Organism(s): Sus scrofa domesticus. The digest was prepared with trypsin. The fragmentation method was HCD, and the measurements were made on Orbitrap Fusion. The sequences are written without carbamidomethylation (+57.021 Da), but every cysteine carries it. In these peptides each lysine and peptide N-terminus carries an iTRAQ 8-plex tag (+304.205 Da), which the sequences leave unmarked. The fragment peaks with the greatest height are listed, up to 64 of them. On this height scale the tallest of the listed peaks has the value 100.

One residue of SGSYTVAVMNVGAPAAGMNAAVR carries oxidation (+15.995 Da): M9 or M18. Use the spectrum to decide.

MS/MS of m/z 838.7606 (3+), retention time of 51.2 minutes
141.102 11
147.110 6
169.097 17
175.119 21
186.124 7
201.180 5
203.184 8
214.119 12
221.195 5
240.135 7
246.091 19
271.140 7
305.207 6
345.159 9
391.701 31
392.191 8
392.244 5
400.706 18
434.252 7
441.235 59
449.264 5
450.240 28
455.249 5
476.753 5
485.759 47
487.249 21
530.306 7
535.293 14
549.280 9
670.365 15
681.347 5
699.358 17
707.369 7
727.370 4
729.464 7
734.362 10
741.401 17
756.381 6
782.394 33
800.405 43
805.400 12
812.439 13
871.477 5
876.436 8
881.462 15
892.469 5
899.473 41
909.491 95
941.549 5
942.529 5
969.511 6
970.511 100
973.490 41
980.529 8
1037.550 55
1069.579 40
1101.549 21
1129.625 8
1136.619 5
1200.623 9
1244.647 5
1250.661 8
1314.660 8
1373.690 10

Supporting ion data: y10^2 at 487.249, y10 at 973.490 and y12 at 1101.549. Fit: M18, not M9. SGSYTVAVMNVGAPAAGM(+15.99)NAAVR, modified at M18.

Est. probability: 0.99
Marked peaks: y1 (175.119), y5 (530.306), y7 (734.362), y8 (805.400), y9 (876.436), y10 (973.490), y10^2 (487.249), y12 (1101.549), b1 (392.244), b2 (449.264), b4 (699.358), b5 (800.405), b6 (899.473), b7 (970.511), b8 (1069.579), b9 (1200.623), b10 (1314.660), y7-CH4SO (670.365), y8-CH4SO (741.401), y9-CH4SO (812.439), y10-CH4SO (909.491), y10-CH4SO^2 (455.249), y11-CH4SO (980.529), y12-CH4SO (1037.550), y13-CH4SO (1136.619), y14-CH4SO (1250.661), b4-H2O (681.347), b5-H2O (782.394), b6-H2O (881.462), a6 (871.477), int AP-CO (141.102), int AP (169.097), int NV-CO (186.124), int NV (214.119), int APA (240.135), int MN (246.091), int NVG (271.140), int VMN (345.159)